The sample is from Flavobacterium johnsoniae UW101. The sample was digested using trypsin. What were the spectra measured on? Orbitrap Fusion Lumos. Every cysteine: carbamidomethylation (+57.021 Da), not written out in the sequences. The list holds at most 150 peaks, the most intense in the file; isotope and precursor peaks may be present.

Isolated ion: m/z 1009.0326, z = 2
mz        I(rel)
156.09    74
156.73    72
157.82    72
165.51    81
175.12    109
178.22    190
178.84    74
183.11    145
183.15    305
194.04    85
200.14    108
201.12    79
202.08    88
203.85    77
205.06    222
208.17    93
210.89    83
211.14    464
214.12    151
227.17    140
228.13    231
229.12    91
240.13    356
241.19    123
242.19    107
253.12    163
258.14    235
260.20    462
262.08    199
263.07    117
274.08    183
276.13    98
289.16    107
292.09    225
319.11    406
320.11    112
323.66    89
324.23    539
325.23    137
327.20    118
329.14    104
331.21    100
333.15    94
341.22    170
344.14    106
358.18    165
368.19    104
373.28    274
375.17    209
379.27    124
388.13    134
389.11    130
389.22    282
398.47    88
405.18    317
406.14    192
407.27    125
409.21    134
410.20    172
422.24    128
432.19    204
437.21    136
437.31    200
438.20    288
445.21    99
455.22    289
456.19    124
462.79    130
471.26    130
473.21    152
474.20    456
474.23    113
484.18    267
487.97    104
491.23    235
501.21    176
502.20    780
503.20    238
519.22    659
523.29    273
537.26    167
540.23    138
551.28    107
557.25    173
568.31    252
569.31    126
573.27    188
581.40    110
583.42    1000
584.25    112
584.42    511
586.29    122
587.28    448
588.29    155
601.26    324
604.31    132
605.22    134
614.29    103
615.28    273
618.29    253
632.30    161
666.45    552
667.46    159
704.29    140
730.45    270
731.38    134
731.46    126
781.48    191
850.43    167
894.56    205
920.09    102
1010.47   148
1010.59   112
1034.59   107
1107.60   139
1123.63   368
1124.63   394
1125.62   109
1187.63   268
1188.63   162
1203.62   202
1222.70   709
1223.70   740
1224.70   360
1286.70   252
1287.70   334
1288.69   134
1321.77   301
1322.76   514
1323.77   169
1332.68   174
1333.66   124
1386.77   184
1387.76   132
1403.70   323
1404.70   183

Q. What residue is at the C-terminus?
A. It is lysine (K).

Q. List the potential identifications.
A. LSGM(+15.99)NLVVNDLDM(+15.99)PLIIK
Probability correct: 99%

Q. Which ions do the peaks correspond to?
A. 260.20 -> y2, 373.28 -> y3, 583.42 -> y5, 730.45 -> y6, 1187.63 -> y10, 1286.70 -> y11, 201.12 -> b2, 258.14 -> b3, 405.18 -> b4, 519.22 -> b5, 632.30 -> b6, 731.38 -> b7, 242.19 -> y2-H2O, 666.45 -> y6-CH4SO, 781.48 -> y7-CH4SO, 894.56 -> y8-CH4SO, 1123.63 -> y10-CH4SO, 1222.70 -> y11-CH4SO, 1321.77 -> y12-CH4SO, 183.11 -> b2-H2O, 240.13 -> b3-H2O, 455.22 -> b5-CH4SO, 501.21 -> b5-H2O, 502.20 -> b5-NH3, 568.31 -> b6-CH4SO, 614.29 -> b6-H2O, 615.28 -> b6-NH3, 491.23 -> a5, 604.31 -> a6, 274.08 -> internal SGM(+15.99)-H2O, 292.09 -> internal SGM(+15.99), 319.11 -> internal GM(+15.99)N, 324.23 -> internal PLI, 327.20 -> internal NLV, 329.14 -> internal VND, 344.14 -> internal DLD, 358.18 -> internal M(+15.99)PL, 375.17 -> internal M(+15.99)NL, 406.14 -> internal SGM(+15.99)N, 432.19 -> internal GM(+15.99)NL, 437.31 -> internal PLII, 471.26 -> internal M(+15.99)PLI, 473.21 -> internal LDM(+15.99)P, 474.23 -> internal M(+15.99)NLV, 320.11 -> internal GM(+15.99)N iso1, 325.23 -> internal PLI iso1, 503.20 -> b5-NH3 iso1, 569.31 -> b6-CH4SO iso1, 584.42 -> y5 iso1, 667.46 -> y6-CH4SO iso1, 731.46 -> y6 iso1, 1124.63 -> y10-CH4SO iso1, 1188.63 -> y10 iso1, 1223.70 -> y11-CH4SO iso1, 1224.70 -> y11-CH4SO iso2, 1287.70 -> y11 iso1, 1288.69 -> y11 iso2

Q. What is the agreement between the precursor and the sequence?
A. -6.4 ppm, based on a calculated m/z of 1009.0390.

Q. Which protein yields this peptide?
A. starch synthase (Fjoh_0824, A5FLQ9), residues 63 to 80.

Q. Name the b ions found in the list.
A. b2, b3, b4, b5, b6 and b7.

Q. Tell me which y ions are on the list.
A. y2, y3, y5, y6, y10 and y11.